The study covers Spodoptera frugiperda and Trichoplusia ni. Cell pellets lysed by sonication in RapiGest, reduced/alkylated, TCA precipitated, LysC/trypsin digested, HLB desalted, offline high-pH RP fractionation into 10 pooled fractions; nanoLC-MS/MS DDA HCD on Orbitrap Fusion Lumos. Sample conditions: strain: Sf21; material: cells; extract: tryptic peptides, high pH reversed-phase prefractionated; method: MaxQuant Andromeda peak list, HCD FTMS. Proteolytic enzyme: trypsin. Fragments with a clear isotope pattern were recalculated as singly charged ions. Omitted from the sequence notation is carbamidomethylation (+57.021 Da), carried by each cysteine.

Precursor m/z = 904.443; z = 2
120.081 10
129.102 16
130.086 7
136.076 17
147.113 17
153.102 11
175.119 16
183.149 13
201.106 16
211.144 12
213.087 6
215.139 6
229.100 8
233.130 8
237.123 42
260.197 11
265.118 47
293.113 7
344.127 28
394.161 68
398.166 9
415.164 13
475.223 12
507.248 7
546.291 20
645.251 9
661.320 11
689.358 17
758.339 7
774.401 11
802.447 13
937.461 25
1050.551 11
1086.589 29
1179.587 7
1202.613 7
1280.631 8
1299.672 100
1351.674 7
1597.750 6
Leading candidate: IPMDATEIYLDGNDLK
Probability correct: 99%
Mods: none
Molecular formula: C79H126N18O28S
Calculated monoisotopic mass: 1806.8710 Da
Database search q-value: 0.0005
Observed mass: 1806.871 Da
Residues the ladder does not order: I1-P2, M3-D4, G12-D14
Fragment matches:
120.081 10 unassigned
129.102 16 y(1)-H2O
130.086 7 y(1)-NH3
136.076 17 imm Y
147.113 17 y(1)
153.102 11 unassigned
175.119 16 unassigned
183.149 13 a(2)
201.106 16 unassigned
211.144 12 b(2)
213.087 6 unassigned
215.139 6 unassigned
229.100 8 unassigned
233.130 8 unassigned
237.123 42 unassigned
260.197 11 y(2)
265.118 47 unassigned
293.113 7 unassigned
344.127 28 internal-PMD
394.161 68 unassigned
398.166 9 unassigned
415.164 13 internal-PMDA
475.223 12 unassigned
507.248 7 internal-TEIY
546.291 20 y(5)
645.251 9 internal-PMDATE
661.320 11 y(6)
689.358 17 unassigned
758.339 7 b(7)
774.401 11 y(7)
802.447 13 unassigned
937.461 25 y(8)
1050.551 11 y(9)
1086.589 29 unassigned
1179.587 7 y(10)
1202.613 7 unassigned
1280.631 8 y(11)
1299.672 100 unassigned
1351.674 7 y(12)
1597.750 6 y(14)